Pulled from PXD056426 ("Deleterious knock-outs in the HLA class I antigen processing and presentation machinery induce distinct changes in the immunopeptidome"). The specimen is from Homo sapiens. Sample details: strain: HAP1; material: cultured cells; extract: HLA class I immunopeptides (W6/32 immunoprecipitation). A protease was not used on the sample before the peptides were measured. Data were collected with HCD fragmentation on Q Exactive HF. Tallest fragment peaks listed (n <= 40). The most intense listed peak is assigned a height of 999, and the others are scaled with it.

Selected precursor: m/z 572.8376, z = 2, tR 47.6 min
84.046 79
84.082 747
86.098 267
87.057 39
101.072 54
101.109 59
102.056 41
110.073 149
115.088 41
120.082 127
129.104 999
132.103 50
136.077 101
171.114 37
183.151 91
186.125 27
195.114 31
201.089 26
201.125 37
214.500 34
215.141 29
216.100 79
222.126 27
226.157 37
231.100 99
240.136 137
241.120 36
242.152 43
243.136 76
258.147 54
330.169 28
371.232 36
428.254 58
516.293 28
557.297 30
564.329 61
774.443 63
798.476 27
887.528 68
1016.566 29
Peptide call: KELGEKISQL (prob. 80%) / KELGLKESQL (prob. 15%)
The evidence is split between these peptides.
Fragment matches, taking the likeliest candidate: E-H2O immonium (84.046), K-NH3 immonium (84.082), L/I immonium (86.098), Q immonium (101.072), a(1) (101.109), E immonium (102.056), y(1) (132.103), b(2)-H2O (240.136), b(2)-NH3 (241.120), y(2)-H2O (242.152), y(2)-NH3 (243.136), b(2) (258.147), y(3)-NH3 (330.169), b(3) (371.232), b(4) (428.254), b(5) (557.297), precursor-NH3++ (564.329), y(7) (774.443), b(7) (798.476), y(8) (887.528), y(9) (1016.566)